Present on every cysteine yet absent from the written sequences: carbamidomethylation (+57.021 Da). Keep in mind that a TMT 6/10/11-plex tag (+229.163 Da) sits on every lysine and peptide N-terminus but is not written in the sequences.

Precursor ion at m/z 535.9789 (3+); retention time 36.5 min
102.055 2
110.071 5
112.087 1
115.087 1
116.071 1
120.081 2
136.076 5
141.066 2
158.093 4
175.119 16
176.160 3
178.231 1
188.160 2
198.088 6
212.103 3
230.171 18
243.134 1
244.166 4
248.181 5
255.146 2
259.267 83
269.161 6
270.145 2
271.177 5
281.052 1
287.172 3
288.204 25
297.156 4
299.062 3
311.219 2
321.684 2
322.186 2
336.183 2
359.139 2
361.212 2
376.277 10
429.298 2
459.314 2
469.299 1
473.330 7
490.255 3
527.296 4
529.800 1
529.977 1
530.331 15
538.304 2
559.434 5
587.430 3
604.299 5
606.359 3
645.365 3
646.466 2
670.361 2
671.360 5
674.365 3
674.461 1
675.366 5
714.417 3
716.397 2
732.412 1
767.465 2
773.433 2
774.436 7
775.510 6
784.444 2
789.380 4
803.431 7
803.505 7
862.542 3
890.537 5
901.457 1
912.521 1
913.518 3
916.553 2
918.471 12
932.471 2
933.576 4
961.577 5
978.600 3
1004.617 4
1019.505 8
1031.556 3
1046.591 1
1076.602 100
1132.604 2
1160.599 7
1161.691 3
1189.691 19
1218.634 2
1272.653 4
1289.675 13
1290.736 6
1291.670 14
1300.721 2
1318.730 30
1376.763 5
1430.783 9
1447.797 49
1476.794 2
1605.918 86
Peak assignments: 1076.602 b6; 1605.918 precursor; 1318.730 b8; 288.204 y2; 1189.691 b7; 230.171 cleaved tag; 175.119 y1; 530.331 y4; 1019.505 y9; 803.505 b3; 803.431 y7; 1290.736 a8; 775.510 a3; 890.537 b4; 961.577 b5; 559.434 a1; 271.177 y2-NH3; 158.093 y1-NH3; 933.576 a5; 587.430 b1; 1161.691 a7; 862.542 a4; 645.365 y5; 646.466 a2; 716.397 y6; 932.471 y8; 1300.721 b8-H2O; 102.055 imm E; 674.461 b2; 112.087 imm R-NH3; 529.977 precursor-H2O 3+; 529.800 b6-H2O 2+
Peptide matches:
1) KSESADLELR	very strong
Modifications: only the fixed ones; Molecular formula: C63[13C]8H122N16[15N]2O23; Intensity explained: 52%; Cleavages seen: 9 of 9; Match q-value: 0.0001; Protein: Uncharacterized isomerase YfhB (yfhB, O31570); Residues: 53-62; Species: Bacillus subtilis; Observed mass: 1604.915 Da; Order taken from the database: none

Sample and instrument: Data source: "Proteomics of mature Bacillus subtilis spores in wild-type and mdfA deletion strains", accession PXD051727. Origin (species): Bacillus subtilis PY79. Sample conditions: strain: PY79; material: mature spores; extract: high pH reversed-phase peptide fraction; fraction: 3. Proteins were digested with trypsin. The mass spectrometer used for acquisition was Orbitrap Fusion.